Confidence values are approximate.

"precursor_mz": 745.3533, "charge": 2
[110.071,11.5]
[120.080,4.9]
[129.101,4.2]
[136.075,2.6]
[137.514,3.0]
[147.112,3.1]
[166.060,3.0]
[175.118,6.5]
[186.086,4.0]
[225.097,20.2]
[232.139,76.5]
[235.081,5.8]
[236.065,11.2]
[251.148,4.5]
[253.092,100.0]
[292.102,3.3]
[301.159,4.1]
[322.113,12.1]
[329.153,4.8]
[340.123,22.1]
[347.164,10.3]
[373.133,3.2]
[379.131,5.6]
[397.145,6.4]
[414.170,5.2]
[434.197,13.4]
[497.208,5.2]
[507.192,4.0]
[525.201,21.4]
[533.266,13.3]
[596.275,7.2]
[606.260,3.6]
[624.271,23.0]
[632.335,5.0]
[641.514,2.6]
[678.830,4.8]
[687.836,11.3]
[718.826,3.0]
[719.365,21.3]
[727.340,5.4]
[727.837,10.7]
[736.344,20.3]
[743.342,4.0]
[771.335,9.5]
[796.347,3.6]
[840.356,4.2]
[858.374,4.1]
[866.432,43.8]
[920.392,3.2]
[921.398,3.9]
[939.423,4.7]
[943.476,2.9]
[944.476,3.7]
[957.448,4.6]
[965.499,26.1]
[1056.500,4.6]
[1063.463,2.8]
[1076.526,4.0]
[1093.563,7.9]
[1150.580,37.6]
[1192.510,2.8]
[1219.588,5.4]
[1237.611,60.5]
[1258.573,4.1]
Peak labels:
y1: 175.118
y2: 232.139
y3: 347.164
y4: 434.197
y5: 533.266
y6: 632.335
y7: 719.365
y8: 866.432
y9: 965.499
y10: 1093.563
y11: 1150.580
y12: 1237.611
y13^2: 687.836
b2: 253.092
b3: 340.123
b4: 397.145
b5: 525.201
b6: 624.271
b7: 771.335
b8: 858.374
b10: 1056.500
b12: 1258.573
y3-H2O: 329.153
y10-NH3: 1076.526
y12-H2O: 1219.588
y13-H2O^2: 678.830
b2-H2O: 235.081
b3-H2O: 322.113
b4-H2O: 379.131
b5-H2O: 507.192
b6-H2O: 606.260
b8-H2O: 840.356
b9-H2O: 939.423
a2: 225.097
a5: 497.208
a6: 596.275
a7: 743.342
prec-H2O^2: 736.344
int(GQ): 186.086
imm(H): 110.071
imm(F): 120.080
Possible peptides:
* DHSGQVFSVVSN(deam)GR (99%)
Modified residues: deamidation on N12
Elemental formula: C62H96N20O23
Mass error: -2.5 ppm
Explained intensity: 87%
Bond coverage: 13 of 13
Neutral mass: 1488.692 Da
Order not fixed by the main ion series: none

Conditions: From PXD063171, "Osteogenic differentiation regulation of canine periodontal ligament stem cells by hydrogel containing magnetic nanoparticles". The sample under study is from Canis lupus lupus. Recorded for this sample: material: periodontal ligament stem cells. Proteolysis was carried out with trypsin. MS instrument: Q Exactive.